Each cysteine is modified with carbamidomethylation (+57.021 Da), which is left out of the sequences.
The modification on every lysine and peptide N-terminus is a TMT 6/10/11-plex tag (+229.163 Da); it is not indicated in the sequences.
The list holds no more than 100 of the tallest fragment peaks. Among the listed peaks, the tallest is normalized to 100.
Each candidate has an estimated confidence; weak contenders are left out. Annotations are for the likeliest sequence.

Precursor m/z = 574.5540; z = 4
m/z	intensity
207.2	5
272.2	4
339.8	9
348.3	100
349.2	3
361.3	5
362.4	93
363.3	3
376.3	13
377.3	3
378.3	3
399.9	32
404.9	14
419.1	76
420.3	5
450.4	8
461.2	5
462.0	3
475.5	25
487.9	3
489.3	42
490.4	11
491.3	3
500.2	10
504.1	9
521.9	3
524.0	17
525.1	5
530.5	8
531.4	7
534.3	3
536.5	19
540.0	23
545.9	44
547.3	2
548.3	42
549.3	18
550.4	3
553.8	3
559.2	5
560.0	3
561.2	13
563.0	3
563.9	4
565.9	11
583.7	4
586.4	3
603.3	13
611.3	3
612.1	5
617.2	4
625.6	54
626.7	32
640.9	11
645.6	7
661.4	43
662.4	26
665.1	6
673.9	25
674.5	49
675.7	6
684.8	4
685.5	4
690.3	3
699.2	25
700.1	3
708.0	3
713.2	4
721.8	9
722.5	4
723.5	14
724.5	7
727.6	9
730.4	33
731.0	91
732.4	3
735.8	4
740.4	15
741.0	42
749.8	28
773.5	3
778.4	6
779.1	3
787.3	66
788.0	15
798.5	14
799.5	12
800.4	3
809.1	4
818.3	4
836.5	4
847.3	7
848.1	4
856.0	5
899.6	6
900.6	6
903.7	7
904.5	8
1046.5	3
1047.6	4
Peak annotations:
  272.2 y2
  548.3 y4
  661.4 y5
  798.5 y6
  399.9 y6²⁺
  899.6 y7
  450.4 y7²⁺
  1046.5 y8
  524.0 y8²⁺
  673.9 y11²⁺
  730.4 y12²⁺
  787.3 y13²⁺
  603.3 y15³⁺
  361.3 b1
  489.3 b2
  586.4 b3
  723.5 b4
  362.4 b4²⁺
  836.5 b5
  475.5 b6²⁺
  504.1 b7²⁺
  561.2 b8²⁺
  625.6 b9²⁺
  699.2 b10²⁺
  749.8 b11²⁺
  545.9 b12³⁺
  740.4 b11-H2O²⁺
  419.1 y3 or b5²⁺
  490.4 b2 iso1
  549.3 y4 iso1
  724.5 b4 iso1
What it could be:
1) MQPHLLGNEFTHLEFPR: very high
PTMs: only the fixed ones; Elemental formula: C102[13C]4H160N27[15N]O27S; Theoretical neutral mass: 2294.1833 Da; Precursor mass error: +1.6 ppm; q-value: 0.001; Protein: Protein phosphatase 1H (PPM1H, Q9ULR3); Protein positions: 321-337; Neutral mass: 2294.187 Da; Peptide ends: one end was not made by the enzyme; Order not fixed by the main ion series: E14-F15, P16-R17

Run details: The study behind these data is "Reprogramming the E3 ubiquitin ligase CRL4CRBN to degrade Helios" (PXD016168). The material is from Homo sapiens. Conditions of this sample: run type: fraction series; strain: Jurkat; material: cells; health: T-cell acute lymphoblastic leukemia cell line; time: 4 hours; tmt channels: vehicle (DMSO) x3, ALV1 1 µM, ALV2 1 µM; fraction: 11. Cleaved with trypsin. MS instrument: Orbitrap Fusion Lumos | fragmentation: CID. Fragment m/z values are accurate only to about 0.5.